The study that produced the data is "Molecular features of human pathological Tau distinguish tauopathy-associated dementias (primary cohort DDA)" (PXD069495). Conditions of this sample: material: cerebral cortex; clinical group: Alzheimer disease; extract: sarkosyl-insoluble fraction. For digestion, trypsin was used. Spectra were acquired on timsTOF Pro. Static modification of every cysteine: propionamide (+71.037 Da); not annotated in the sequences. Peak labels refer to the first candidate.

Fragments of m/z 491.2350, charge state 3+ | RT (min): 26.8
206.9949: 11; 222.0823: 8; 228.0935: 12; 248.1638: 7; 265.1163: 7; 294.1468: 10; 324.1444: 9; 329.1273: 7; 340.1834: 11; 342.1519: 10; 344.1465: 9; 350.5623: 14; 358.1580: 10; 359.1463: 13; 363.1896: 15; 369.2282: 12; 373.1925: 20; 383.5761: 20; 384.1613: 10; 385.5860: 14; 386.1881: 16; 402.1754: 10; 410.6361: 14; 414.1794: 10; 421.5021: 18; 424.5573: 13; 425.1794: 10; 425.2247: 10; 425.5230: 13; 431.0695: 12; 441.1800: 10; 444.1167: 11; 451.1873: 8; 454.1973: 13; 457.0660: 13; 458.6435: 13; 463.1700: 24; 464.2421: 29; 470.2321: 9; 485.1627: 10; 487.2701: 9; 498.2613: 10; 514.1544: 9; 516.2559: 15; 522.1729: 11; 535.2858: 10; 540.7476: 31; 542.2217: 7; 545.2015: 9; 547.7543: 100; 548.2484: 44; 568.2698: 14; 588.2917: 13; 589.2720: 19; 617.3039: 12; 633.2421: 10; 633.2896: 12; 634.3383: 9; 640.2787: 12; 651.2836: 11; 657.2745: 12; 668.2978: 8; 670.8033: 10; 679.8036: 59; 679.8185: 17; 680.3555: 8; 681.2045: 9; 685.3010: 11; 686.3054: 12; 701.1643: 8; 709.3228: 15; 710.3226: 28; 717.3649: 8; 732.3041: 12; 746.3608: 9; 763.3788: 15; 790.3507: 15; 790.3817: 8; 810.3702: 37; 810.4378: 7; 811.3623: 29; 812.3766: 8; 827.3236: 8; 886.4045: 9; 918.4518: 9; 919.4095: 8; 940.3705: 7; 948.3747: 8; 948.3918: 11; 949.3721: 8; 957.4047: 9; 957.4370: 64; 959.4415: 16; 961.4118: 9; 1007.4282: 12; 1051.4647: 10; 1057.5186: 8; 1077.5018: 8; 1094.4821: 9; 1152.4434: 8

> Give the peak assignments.
248.1638 = y2 +TK, 363.1896 = y3 +D, 464.2421 = y4 +T, 535.2858 = y5 +A, 709.3228 = y6 +C, 810.3702 = y7 +T, 957.4370 = y8 +F, 1094.4821 = y9 +H, 547.7543 = y9 2+, 679.8036 = y11 2+ +YT, 763.3788 = b6, 589.2720 = y10-H2O 2+, 670.8033 = y11-H2O 2+, 373.1925 = b6-H2O 2+, 919.4095 = b7-H2O

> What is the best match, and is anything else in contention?
IYTHFTCATDTK (confident, 99%)

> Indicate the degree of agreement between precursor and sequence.
Compared with the calculated m/z (491.2344), the error amounts to +1.3 ppm.

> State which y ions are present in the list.
y2, y3, y4, y5, y6, y7, y8, y9 and y11.